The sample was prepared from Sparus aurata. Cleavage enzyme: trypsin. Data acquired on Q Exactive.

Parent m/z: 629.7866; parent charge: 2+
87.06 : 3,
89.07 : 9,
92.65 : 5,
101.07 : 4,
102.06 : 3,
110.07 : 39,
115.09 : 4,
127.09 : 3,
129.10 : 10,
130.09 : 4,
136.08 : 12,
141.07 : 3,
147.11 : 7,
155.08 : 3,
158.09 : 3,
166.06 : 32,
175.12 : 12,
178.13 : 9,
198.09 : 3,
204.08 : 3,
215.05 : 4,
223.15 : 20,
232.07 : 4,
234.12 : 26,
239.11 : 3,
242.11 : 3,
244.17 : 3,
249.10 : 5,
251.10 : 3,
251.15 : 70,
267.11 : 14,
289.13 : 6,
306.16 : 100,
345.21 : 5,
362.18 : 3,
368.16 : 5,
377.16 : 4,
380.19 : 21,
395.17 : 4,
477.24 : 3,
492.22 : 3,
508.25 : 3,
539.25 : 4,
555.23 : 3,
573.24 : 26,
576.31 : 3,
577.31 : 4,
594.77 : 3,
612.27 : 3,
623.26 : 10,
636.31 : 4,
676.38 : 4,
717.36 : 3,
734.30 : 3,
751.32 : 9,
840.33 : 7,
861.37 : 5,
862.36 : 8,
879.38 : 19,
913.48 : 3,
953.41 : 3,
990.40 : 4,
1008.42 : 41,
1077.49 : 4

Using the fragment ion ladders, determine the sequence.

Precursor m/z 629.7866 at 2+ works out to 1257.559 Da neutral mass.

The y ions, taken from the C-terminus, build up from water plus a proton (19.018):
y1 175.12: +156.10 = R
y2 306.16: +131.04 = M
y ion 492.22: +186.06 = possibly W, or A + D, or E + G (order not shown)
y ion 623.26: +131.04 = M
y ion 751.32: +128.06 = Q
y ion 879.38: +128.06 = Q
y ion 1008.42: +129.04 = E
Spacing between the final y ion and MH+: 250.15 = possibly H + L/I (order not shown)

b fragments, read from the N-terminus, starting with one proton (1.007):
b2 251.15: +250.14 = possibly H + L/I (order not shown)
b3 380.19: +129.04 = E
b4 508.25: +128.06 = Q
b5 636.31: +128.06 = Q
b ion 953.41: +317.10 = possibly M + W (order not shown)
Gap between the last b ion and the whole peptide (MH+, less water): 287.15 = possibly M + R, or T + W (order not shown)

Sequence with mass gaps: <250.14>EQQM<186.06>MR.

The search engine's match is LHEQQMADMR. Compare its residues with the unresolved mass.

LH accounts for the 250.14 gap (calc. 250.143).
AD accounts for the 186.06 gap (calc. 186.064).
The peptide's calculated mass is 1257.559 Da.

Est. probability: 0.99
Fragment assignments:
ion	m/z
Imm-Q	101.07
Imm-E	102.06
Imm-H	110.07
y1-NH3	158.09
y1	175.12
a2	223.15
internal-HE-CO	239.11
internal-HE-H2O	249.10
b2	251.15
internal-HE	267.11
y2-NH3	289.13
y2	306.16
b3-H2O	362.18
internal-HEQ-H2O	377.16
b3	380.19
internal-HEQ	395.17
y4	492.22
b4	508.25
y9²⁺	573.24
y5	623.26
b5	636.31
y6-NH3	734.30
y6	751.32
y7-H2O	861.37
y7-NH3	862.36
y7	879.38
b8	953.41
y8-H2O	990.40
y8	1008.42